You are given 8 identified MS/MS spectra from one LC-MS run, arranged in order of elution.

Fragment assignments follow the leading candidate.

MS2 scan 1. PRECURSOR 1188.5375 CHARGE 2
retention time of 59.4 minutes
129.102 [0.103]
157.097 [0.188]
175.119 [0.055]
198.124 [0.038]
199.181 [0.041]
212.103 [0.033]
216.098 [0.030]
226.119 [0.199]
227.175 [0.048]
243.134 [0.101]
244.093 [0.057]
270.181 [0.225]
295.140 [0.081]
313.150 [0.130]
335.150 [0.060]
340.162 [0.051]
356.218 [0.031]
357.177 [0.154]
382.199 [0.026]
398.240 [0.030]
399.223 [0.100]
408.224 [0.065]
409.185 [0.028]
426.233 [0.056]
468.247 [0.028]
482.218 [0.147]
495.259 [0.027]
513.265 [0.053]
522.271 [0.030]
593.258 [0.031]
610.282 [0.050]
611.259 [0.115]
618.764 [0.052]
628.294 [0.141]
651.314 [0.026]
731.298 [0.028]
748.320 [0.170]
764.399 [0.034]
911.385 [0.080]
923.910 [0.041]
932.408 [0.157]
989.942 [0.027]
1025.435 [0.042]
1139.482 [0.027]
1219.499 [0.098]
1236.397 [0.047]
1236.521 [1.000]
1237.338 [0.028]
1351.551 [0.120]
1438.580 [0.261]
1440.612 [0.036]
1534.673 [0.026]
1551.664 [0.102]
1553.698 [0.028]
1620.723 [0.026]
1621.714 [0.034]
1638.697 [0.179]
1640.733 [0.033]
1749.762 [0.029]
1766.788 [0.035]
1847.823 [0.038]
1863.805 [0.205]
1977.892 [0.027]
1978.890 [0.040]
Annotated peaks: 1236.521: y9, 1438.580: y11, 270.181: b2, 1863.805: y15, 226.119: int(PQ), 157.097: b1, 1638.697: y13, 748.320: y5, 932.408: y15^2, 357.177: int(LEN), 482.218: y3, 628.294: int(PQSLSD), 313.150: int(PQS), 1351.551: y10, 611.259: y4, 129.102: a1, 1551.664: y12, 243.134: int(LE), 399.223: b3, 1219.499: y9-NH3, 295.140: int(PQS-H2O), 911.385: y6, 335.150: y2, 244.093: int(EN), 426.233: int(PQSL), 175.119: y1, 513.265: b4, 618.764: y9^2, 340.162: int(NPQ), 1025.435: y7, 198.124: int(PQ-CO), 212.103: int(NP), 216.098: int(QS), 731.298: y5-NH3, 495.259: b4-H2O
Likeliest peptide: (carb)-ILENPQSLSDPNNYHEFC(cam)R [99%]
Molecular formula: C101H150N30O35S
Calculated monoisotopic mass: 2375.0601 Da
Matched intensity: 82%
Order not fixed by the main ion series: P5-Q6, P11-N12

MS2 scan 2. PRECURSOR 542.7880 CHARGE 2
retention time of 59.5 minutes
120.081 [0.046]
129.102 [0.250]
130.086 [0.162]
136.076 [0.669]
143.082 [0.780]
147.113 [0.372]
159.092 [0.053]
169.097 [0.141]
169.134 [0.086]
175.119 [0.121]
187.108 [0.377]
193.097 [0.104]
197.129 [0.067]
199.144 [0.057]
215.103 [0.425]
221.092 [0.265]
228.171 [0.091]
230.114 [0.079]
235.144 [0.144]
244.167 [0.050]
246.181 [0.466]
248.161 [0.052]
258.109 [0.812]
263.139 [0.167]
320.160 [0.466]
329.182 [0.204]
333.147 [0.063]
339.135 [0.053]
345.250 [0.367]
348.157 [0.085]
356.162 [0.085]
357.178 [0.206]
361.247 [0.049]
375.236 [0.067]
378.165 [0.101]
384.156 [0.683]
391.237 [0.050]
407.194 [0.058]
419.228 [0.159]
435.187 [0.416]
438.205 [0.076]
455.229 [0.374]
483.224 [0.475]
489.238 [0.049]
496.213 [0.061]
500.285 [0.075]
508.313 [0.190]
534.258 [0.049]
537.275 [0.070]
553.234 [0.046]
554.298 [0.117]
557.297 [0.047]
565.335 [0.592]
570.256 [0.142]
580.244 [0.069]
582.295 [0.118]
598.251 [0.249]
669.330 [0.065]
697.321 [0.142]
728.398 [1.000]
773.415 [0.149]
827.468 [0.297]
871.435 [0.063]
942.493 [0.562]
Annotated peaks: 728.398: y6, 258.109: b2, 143.082: b1, 384.156: int(YGY), 136.076: Imm-Y, 565.335: y5, 942.493: y8, 483.224: int(VYGY), 320.160: int(VYG), 246.181: y2, 215.103: int(DV), 435.187: int(DVYG), 187.108: int(DV-CO), 147.113: y1, 345.250: y3, 827.468: y7, 221.092: int(YG), 129.102: y1-H2O, 357.178: b3, 329.182: a3, 508.313: y4, 263.139: int(VY), 130.086: y1-NH3, 419.228: int(GYVV), 235.144: int(VY-CO), 193.097: int(YG-CO), 378.165: int(DVY), 228.171: y2-H2O, 230.114: a2, 199.144: int(VV)
Likeliest peptide: (carb)-VDVYGYVVK [99%]
Molecular formula: C51H77N11O15
Calculated monoisotopic mass: 1083.5601 Da
Matched intensity: 78%
Order not fixed by the main ion series: none

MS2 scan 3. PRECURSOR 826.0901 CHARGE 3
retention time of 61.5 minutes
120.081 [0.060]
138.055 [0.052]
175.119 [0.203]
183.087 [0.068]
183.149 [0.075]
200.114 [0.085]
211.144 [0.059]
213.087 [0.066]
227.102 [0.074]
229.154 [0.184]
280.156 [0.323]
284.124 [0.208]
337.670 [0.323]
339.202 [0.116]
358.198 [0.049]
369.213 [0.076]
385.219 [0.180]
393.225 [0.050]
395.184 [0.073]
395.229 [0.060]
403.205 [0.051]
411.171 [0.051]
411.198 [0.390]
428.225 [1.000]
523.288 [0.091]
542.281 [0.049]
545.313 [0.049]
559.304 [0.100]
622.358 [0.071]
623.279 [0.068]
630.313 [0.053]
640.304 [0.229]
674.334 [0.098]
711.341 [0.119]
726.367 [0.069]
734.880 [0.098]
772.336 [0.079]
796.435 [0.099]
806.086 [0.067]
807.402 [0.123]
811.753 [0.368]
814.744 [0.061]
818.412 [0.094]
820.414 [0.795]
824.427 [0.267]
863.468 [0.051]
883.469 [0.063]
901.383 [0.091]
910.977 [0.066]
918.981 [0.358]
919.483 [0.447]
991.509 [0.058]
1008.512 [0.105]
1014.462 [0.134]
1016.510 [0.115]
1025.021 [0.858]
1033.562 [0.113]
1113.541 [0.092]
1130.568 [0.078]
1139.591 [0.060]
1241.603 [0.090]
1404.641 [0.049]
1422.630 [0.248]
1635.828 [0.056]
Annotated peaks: 428.225: b3, 1025.021: y18^2, 820.414: precursor-NH3^3, 919.483: y16^2 M+1, 411.198: b3-NH3, 918.981: y16^2, 337.670: y5^2, 280.156: y4^2, 824.427: b7, 640.304: b5, 284.124: int(PDA), 175.119: y1, 1014.462: y8-NH3, 807.402: b7-NH3, 711.341: b6, 339.202: int(PIQ), 1016.510: y18-NH3^2, 1008.512: b9, 559.304: y4, 796.435: a7, 734.880: y12^2, 674.334: y5, 818.412: y14-NH3^2, 901.383: y7-NH3, 523.288: int(PSPIQ), 200.114: b1, 772.336: y6-NH3, 369.213: int(AIPS), 183.149: int(IP-CO), 395.184: y6^2, 622.358: int(PSPIQV), 726.367: y12-NH3^2, 623.279: b5-NH3, 213.087: int(DP), 883.469: y15^2, 395.229: int(IPSP), 211.144: int(IP), 403.205: y3, 542.281: y4-NH3
Likeliest peptide: (carb)-RLDPDAIPSPIQVIEDDRNNR [99%]
Molecular formula: C103H170N34O37
Calculated monoisotopic mass: 2475.2466 Da
Matched intensity: 77%
Order not fixed by the main ion series: L2-D3, P4-D5, P8-S9, P10-E15

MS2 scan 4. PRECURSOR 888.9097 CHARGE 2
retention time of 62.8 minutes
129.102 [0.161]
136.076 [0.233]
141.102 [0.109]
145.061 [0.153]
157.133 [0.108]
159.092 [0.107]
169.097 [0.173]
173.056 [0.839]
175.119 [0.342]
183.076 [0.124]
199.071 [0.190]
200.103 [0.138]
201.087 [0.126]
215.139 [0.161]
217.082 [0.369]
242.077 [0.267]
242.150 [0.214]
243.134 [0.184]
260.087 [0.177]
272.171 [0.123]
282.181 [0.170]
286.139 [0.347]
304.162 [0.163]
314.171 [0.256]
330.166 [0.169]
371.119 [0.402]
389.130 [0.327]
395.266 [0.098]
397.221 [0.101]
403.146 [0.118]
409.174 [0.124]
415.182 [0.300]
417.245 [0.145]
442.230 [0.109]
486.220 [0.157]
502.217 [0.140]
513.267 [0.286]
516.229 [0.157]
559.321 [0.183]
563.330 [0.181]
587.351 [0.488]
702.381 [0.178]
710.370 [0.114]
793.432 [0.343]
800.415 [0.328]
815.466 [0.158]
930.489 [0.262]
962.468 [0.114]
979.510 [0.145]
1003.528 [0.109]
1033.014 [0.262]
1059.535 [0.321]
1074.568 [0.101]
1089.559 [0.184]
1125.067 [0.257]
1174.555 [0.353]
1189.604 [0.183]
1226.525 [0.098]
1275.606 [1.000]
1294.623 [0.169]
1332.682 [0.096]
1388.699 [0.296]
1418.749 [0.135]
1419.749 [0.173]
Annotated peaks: 1275.606: y11, 173.056: b1, 587.351: y5, 371.119: b3-H2O, 217.082: int(SE), 1174.555: y10, 286.139: int(IDG), 175.119: y1, 389.130: b3, 1059.535: y9, 1388.699: y12, 242.077: b2-H2O, 930.489: y8, 199.071: int(SE-H2O), 243.134: int(EI), 702.381: y6, 260.087: b2, 330.166: int(SEI), 304.162: y2, 215.139: int(IT), 815.466: y7, 145.061: a1, 417.245: y3, 502.217: b4
Likeliest peptide: (carb)-ESEITDEDIDGILER [99%]
Molecular formula: C72H117N19O33
Calculated monoisotopic mass: 1775.8061 Da
Matched intensity: 53%
Order not fixed by the main ion series: G11-I12

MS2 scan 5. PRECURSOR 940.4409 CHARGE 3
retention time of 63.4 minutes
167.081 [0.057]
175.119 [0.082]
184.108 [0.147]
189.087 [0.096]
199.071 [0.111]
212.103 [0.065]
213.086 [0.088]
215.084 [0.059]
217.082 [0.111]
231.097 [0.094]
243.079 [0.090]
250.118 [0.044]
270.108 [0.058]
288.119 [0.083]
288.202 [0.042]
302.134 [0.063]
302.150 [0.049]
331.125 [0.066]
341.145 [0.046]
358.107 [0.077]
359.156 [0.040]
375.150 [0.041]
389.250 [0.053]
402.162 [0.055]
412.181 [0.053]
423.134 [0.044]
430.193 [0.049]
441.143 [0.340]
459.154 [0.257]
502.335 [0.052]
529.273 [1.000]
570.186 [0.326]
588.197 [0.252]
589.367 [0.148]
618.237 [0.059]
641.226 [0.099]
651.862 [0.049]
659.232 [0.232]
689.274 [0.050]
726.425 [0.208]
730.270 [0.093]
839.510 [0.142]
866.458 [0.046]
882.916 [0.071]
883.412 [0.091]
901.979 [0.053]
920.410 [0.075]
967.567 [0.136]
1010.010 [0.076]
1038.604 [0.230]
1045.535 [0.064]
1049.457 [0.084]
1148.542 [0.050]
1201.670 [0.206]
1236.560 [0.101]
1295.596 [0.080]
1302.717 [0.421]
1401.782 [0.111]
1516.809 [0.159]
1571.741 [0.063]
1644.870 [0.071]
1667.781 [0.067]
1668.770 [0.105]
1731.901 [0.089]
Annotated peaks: 1302.717: y11, 441.143: b4-H2O, 570.186: b5-H2O, 459.154: b4, 588.197: b5, 659.232: b6, 1038.604: y9, 726.425: y6, 1201.670: y10, 1516.809: y13, 589.367: y5, 839.510: y7, 967.567: y8, 217.082: int(DT), 199.071: int(DT-H2O), 1401.782: y12, 641.226: b6-H2O, 189.087: int(DT-CO), 231.097: int(TE), 730.270: b7, 243.079: b2, 1731.901: y15, 213.086: int(TE-H2O), 288.119: int(ASE), 175.119: y1, 358.107: b3, 1010.010: y18^2, 1644.870: y14, 331.125: int(SQD), 1045.535: y19^2, 302.134: int(TEA), 215.084: a2, 270.108: int(ASE-H2O), 402.162: int(ASQD), 901.979: y16^2, 389.250: y3, 502.335: y4, 430.193: int(SQDV), 651.862: y11^2, 866.458: y15^2, 288.202: y2, 375.150: int(SEAS), 359.156: int(AASE)
Likeliest peptide: (pyro)-QMDTEAAASEASQDVTYAQLHSLTLR [99%]
Molecular formula: C118H187N33O45S
Calculated monoisotopic mass: 2818.3080 Da
Matched intensity: 68%
Order not fixed by the main ion series: Q1-M2, S9-E10

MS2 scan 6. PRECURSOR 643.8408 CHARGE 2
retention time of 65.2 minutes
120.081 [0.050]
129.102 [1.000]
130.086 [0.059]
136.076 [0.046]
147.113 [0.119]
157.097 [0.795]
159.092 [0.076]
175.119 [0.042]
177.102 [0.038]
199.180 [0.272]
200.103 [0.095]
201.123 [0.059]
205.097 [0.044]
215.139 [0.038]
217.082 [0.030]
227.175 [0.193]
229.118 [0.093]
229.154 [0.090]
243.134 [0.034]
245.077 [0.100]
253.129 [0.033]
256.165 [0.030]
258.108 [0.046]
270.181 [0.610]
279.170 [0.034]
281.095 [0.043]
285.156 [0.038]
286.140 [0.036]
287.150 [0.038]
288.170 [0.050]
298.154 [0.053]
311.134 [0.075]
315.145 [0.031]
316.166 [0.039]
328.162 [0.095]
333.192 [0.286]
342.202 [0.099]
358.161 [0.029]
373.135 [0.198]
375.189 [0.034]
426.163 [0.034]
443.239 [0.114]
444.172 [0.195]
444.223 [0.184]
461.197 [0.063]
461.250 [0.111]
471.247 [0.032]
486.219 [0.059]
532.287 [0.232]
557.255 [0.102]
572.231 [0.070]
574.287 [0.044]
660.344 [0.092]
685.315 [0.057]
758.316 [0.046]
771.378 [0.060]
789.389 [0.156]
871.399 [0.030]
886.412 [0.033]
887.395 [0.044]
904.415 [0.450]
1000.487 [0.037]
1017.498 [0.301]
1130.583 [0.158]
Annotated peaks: 129.102: a1, 157.097: b1, 270.181: b2, 904.415: y7, 1017.498: y8, 333.192: y2, 199.180: int(LL-CO), 532.287: y4, 373.135: int(DEQ), 444.172: int(DEQA), 227.175: int(LL), 444.223: y3-NH3, 1130.583: y9, 789.389: y6, 147.113: y1, 443.239: y3-H2O, 461.250: y3, 245.077: int(DE), 342.202: int(LLD), 200.103: int(QA), 328.162: int(QAQ), 229.118: int(LD), 660.344: y5, 159.092: Imm-W, 771.378: y6-H2O, 486.219: int(LDEQ), 130.086: y1-NH3, 201.123: int(LD-CO), 258.108: int(EQ), 887.395: y7-NH3, 316.166: y2-NH3, 287.150: int(QW-CO), 886.412: y7-H2O, 471.247: int(LLDE), 315.145: int(QW), 217.082: int(DE-CO), 358.161: int(LDE)
Likeliest peptide: (carb)-ILLDEQAQWK [99%]
Molecular formula: C58H91N15O18
Calculated monoisotopic mass: 1285.6667 Da
Matched intensity: 84%
Order not fixed by the main ion series: none

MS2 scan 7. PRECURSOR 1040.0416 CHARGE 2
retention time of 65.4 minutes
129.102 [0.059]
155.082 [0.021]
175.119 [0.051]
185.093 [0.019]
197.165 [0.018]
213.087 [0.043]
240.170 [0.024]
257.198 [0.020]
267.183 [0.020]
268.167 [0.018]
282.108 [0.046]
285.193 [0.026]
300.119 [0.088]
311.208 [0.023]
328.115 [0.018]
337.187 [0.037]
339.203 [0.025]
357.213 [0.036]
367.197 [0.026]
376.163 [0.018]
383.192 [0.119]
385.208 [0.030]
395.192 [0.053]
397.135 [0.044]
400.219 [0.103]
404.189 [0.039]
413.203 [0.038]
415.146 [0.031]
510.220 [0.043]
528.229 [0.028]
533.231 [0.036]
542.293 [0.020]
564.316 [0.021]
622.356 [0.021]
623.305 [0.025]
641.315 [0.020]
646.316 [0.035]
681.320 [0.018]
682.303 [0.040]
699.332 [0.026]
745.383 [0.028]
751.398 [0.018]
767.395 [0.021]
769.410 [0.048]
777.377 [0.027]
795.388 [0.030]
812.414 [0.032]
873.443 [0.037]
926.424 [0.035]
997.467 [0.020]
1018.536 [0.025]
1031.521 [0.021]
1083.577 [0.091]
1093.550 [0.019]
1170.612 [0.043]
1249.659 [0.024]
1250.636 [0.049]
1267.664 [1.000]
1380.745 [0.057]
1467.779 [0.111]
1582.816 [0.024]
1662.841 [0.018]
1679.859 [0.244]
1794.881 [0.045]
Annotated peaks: 1267.664: y11, 1679.859: y15, 383.192: b3-NH3, 1467.779: y13, 400.219: b3, 1083.577: y9, 300.119: int(PDS), 1380.745: y12, 175.119: y1, 1250.636: y11-NH3, 282.108: int(PDS-H2O), 1794.881: y16, 1170.612: y10, 213.087: int(DP), 682.303: b6-NH3, 404.189: y3, 413.203: int(PDSI), 873.443: y7, 533.231: y4, 646.316: y5, 812.414: b7, 415.146: int(DPDS), 385.208: int(SIPS), 795.388: b7-NH3, 745.383: y6, 285.193: b2, 699.332: b6, 339.203: int(PIQ), 1582.816: y14, 1249.659: y11-H2O, 1031.521: precursor-NH3^2, 622.356: int(PSPIQV), 542.293: y9^2, 257.198: a2, 267.183: b2-H2O, 1093.550: b10, 185.093: int(PS), 328.115: int(DPD), 268.167: b2-NH3, 1662.841: y15-NH3, 681.320: b6-H2O
Likeliest peptide: (carb)-KLDPDSIPSPIQVIENDR [99%]
Molecular formula: C89H147N25O32
Calculated monoisotopic mass: 2078.0644 Da
Matched intensity: 80%
Order not fixed by the main ion series: K1-L2, N16-D17

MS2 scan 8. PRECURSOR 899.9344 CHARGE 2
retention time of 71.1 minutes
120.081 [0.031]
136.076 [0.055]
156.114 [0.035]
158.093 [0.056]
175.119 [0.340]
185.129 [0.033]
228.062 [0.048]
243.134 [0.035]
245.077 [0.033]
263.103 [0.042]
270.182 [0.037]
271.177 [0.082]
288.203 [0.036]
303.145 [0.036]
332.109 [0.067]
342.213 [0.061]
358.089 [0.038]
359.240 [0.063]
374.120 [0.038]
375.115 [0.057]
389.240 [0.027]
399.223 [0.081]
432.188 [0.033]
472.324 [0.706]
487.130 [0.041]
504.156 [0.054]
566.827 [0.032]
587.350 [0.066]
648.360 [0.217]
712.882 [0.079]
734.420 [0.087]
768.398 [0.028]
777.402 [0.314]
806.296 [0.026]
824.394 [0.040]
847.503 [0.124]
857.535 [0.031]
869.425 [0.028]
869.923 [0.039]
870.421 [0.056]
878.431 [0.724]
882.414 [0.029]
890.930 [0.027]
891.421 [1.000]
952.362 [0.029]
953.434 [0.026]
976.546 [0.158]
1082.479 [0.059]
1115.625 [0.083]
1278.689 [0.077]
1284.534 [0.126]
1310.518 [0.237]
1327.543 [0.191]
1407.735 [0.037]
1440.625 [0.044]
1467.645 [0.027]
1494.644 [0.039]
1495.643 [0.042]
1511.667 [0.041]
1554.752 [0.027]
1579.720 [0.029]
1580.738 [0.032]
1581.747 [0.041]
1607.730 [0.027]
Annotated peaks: 891.421: precursor-NH3^2, 472.324: y4, 175.119: y1, 777.402: y12^2, 1310.518: b10-NH3, 648.360: y10^2, 1327.543: b10, 976.546: y8, 847.503: y7, 734.420: y6, 1115.625: y9-NH3, 271.177: y2-NH3, 712.882: y11^2, 1278.689: y10-NH3, 587.350: y5, 359.240: y3, 342.213: y3-NH3, 375.115: b3, 158.093: y1-NH3, 136.076: Imm-Y, 504.156: b4, 228.062: b2-H2O, 1440.625: b11, 1495.643: b12-NH3 M+1, 263.103: int(FD), 1511.667: b12, 1494.644: b12-NH3, 374.120: int(DEE), 1407.735: y11-NH3, 288.203: y2, 243.134: int(EL), 245.077: int(DE), 185.129: int(LA), 566.827: y9^2, 120.081: Imm-F, 952.362: b7, 768.398: y12-H2O^2, 1607.730: b13-NH3, 890.930: precursor-H2O^2, 806.296: b6-NH3
Likeliest peptide: (carb)-SDEEYRELFDLALR [99%]
Molecular formula: C78H119N21O28
Calculated monoisotopic mass: 1797.8533 Da
Matched intensity: 74%
Order not fixed by the main ion series: S1-D2

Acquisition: Sample organism: Homo sapiens. Experimental condition: clinical group: histologically normal; time: adult; material: monocytes; extract: basic reversed-phase peptide fractionation; method: basic reversed-phase fractionation, LTQ Orbitrap Elite; fraction: 11. Proteins were digested with trypsin. Method used for fragmentation: HCD.